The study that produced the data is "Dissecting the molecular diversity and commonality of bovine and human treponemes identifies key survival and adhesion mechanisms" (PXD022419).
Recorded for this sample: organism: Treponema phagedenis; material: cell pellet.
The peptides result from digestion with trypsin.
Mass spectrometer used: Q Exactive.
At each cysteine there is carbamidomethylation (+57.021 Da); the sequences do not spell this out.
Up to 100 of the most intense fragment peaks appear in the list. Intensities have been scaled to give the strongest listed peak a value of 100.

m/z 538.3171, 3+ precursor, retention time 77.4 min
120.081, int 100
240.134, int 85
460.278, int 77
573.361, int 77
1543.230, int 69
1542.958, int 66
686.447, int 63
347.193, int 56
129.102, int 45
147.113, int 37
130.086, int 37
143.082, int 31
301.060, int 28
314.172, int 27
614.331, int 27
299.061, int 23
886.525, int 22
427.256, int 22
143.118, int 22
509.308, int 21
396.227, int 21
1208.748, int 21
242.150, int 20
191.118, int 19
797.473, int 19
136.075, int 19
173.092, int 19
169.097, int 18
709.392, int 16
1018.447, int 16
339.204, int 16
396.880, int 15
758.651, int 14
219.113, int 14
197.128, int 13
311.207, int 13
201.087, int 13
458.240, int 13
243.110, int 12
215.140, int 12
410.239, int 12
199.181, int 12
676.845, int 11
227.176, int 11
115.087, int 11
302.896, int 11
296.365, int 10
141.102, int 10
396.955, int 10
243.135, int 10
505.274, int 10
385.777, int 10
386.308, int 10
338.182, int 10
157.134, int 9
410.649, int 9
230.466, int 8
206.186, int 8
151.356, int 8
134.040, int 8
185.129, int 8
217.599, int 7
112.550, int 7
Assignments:
- y1, 147.113
- y3, 347.193
- y4, 460.278
- y5, 573.361
- y6, 686.447
- y8, 886.525
- b2, 219.113
- b5, 458.240
- b7, 614.331
- y1-H2O, 129.102
- y1-NH3, 130.086
- y7-H2O, 797.473
- a2, 191.118
- int(AA-CO), 115.087
- int(AP-CO), 141.102
- int(AA), 143.082
- int(IA-CO), 157.134
- int(AP), 169.097
- int(AE-CO), 173.092
- int(IA), 185.129
- int(IL-CO), 199.181
- int(AE), 201.087
- int(EI-CO), 215.140
- int(IL), 227.176
- int(APA), 240.134
- int(AAV), 242.150
- int(EI), 243.135
- int(IAE), 314.172
- int(PAAV), 339.204
- int(PAAVG), 396.227
- int(IAEI), 427.256
- int(PAAVGI), 509.308
- immonium F, 120.081
Shortlist:
  FAPAAVGIAEILIAEK [99%]
Calculated mass: 1611.9236 Da | Bond coverage: 9 of 15 | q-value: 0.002 | Observed mass: 1611.929 Da